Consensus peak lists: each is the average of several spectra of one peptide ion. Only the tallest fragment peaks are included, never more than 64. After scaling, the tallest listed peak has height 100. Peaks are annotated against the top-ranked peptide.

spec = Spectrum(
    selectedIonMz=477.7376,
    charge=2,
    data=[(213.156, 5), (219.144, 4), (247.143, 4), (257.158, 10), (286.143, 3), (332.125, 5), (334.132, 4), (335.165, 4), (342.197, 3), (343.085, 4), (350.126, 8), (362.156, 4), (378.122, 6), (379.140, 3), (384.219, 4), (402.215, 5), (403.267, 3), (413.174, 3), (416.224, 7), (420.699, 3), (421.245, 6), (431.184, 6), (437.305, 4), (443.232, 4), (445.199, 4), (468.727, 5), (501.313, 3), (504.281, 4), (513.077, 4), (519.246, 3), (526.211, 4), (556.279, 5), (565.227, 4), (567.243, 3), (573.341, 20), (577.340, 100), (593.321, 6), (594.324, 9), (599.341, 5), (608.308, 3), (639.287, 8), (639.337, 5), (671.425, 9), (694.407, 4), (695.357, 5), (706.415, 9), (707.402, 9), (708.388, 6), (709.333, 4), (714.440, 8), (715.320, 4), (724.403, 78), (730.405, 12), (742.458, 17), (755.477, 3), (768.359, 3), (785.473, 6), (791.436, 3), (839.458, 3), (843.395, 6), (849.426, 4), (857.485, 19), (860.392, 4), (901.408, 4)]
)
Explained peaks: [(421.245, "y3 +FVR"), (577.340, "y5 +VG"), (724.403, "y6 +F"), (839.458, "y7 +D"), (378.122, "b3 +DDF"), (257.158, "y2-NH3"), (707.402, "y6-NH3"), (350.126, "a3"), (468.727, "parent-H2O²⁺"), (219.144, "int. FV-CO"), (247.143, "int. FV")]
First choice: DDFVGFVR
Chance of being right: 0.95
Modifications: none
Monoisotopic mass: 953.4607 Da
Order not shown by the fragments: V4-G5, F6-R8

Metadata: The specimen is from Zea mays. Acquired with CID fragmentation.